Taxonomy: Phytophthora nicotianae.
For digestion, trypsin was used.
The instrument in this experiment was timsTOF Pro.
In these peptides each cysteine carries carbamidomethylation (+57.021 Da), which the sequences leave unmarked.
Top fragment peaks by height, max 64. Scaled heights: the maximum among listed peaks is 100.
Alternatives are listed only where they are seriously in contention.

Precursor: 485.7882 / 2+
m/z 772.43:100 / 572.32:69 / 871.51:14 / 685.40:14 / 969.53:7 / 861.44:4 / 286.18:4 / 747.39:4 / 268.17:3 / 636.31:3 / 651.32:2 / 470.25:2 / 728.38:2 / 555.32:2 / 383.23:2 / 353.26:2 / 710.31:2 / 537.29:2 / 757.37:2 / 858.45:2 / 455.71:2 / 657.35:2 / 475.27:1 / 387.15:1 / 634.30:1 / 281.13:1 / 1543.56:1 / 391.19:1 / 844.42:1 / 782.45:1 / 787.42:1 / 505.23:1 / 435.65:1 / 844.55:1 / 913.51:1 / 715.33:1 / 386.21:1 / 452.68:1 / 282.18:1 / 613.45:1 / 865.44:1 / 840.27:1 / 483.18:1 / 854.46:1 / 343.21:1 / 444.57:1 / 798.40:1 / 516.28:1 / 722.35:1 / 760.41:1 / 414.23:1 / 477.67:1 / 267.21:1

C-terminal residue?
R, that is, arginine.

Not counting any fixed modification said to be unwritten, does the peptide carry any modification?
The answer is no.

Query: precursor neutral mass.
969.562 Da, the result of (m/z minus 1.00728) times 2.

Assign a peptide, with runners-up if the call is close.
1. VVSLPATQR (prob. 0.99)

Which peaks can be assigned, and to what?
b3-H2O+ at 268.17, internal LPA at 282.18, b3+ at 286.18, y6++ at 343.21, y3-H2O+ at 386.21, y4+ at 475.27, y5+ at 572.32, y6+ at 685.40, y7+ at 772.43, y8+ at 871.51

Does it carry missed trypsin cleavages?
No site was missed.

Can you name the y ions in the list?
y4, y5, y6, y7 and y8.